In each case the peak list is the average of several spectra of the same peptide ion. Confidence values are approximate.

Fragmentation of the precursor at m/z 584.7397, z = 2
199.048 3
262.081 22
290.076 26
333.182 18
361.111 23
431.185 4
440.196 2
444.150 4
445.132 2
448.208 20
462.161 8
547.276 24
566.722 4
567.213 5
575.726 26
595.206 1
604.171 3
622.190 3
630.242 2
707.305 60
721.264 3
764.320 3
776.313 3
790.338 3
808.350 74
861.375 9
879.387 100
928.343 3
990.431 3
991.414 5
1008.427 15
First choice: C(+57.02)EATC(+57.02)VDGTR (prob. 99%)
Modifications: carbamidomethylation on C1 and carbamidomethylation on C5
Formula: C43H73N15O19S2
Monoisotopic mass: 1167.4649 Da
Cleavages seen: 7 of 9
Residues the ladder does not order: G8-R10
Peak identities: y3 +GTR = 333.182 | y4 +D = 448.208 | y5 +V = 547.276 | y6 +C(+57.02) = 707.305 | y7 +T = 808.350 | y8 +A = 879.387 | y8++ = 440.196 | y9 +E = 1008.427 | b2 +C(+57.02)E = 290.076 | b3 +A = 361.111 | b4 +T = 462.161 | b5 +C(+57.02) = 622.190 | y4-NH3 = 431.185 | y7-H2O = 790.338 | y8-H2O = 861.375 | b4-H2O = 444.150 | b5-H2O = 604.171 | a2 = 262.081 | p-H2O++ = 575.726

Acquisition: The sample material stems from Zea mays. For these spectra the fragmentation method was CID.